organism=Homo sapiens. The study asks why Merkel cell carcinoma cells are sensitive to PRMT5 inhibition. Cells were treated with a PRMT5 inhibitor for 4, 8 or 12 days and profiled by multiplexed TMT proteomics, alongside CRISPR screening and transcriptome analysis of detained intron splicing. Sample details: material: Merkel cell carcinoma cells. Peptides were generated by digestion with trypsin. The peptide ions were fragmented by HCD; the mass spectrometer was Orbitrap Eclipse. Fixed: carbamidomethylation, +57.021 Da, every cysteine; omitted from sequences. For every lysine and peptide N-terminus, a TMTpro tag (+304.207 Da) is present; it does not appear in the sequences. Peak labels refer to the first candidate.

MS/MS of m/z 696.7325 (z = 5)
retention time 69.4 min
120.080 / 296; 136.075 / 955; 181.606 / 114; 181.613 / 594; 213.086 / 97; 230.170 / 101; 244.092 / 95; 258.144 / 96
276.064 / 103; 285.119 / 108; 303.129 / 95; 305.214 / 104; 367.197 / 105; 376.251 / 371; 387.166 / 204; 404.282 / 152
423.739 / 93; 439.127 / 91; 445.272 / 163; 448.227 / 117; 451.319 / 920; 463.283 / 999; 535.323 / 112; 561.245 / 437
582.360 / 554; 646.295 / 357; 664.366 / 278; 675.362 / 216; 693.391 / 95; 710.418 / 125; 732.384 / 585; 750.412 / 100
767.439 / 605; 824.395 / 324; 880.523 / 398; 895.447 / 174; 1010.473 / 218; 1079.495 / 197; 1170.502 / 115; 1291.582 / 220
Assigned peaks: 463.283 b2 | 136.075 imm(Y) | 451.319 y1 | 767.439 y4 | 732.384 b5 | 582.360 y2 | 880.523 y5 | 376.251 b1 | 120.080 imm(F) | 1010.473 b7 | 675.362 b4 | 895.447 b6 | 445.272 b2-H2O | 710.418 y3 | 1170.502 b8 | 285.119 int(SNT-H2O) | 305.214 cleaved tag | 276.064 int(DC) | 750.412 y4-NH3 | 213.086 int(PD) | 244.092 int(GGE) | 303.129 int(SNT) | 693.391 y3-NH3 | 439.127 int(YDC)
Likeliest peptide: ASPDGYDCYFDNVGGEFSNTVIGQMK (prob. 90%)
PTMs: only the fixed ones | Theoretical neutral mass: 3478.6307 Da | Protein: Prostaglandin reductase 1 (PTGR1, Q14914) | Location: 206-231 | Precursor neutral mass: 3478.626 Da | Order not fixed by the main ion series: P3-D4, Y9-V21